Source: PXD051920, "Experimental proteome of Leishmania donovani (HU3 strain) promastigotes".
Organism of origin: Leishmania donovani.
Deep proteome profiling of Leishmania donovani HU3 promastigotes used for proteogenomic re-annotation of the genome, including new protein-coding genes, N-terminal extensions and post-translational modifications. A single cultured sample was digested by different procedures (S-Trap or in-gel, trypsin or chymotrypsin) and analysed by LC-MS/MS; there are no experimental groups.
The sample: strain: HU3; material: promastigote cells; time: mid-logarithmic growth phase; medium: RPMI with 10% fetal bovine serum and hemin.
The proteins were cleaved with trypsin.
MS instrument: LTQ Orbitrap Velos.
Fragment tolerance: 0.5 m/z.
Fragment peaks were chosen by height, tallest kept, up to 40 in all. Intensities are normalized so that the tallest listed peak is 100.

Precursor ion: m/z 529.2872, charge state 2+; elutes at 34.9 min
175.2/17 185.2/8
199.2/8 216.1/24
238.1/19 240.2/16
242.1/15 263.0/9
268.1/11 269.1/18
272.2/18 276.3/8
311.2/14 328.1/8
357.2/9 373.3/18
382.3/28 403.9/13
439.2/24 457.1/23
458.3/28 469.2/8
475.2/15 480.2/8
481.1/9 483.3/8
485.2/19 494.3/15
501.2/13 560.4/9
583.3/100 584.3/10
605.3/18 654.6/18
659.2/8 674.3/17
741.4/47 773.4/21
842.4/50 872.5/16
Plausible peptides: {"SQTSAPITPR": "99%"}
Modified residues: none; Calculated mass: 1056.5564 Da; Mass error: +3.3 ppm; Bonds covered: 7 of 9; Neutral mass: 1056.560 Da
Assigned peaks:
m/z 175.2: y1
m/z 272.2: y2
m/z 373.3: y3
m/z 583.3: y5
m/z 328.1: y6 2+
m/z 741.4: y7
m/z 842.4: y8
m/z 216.1: b2
m/z 475.2: b5
m/z 469.2: y4-NH3
m/z 584.3: y5 13C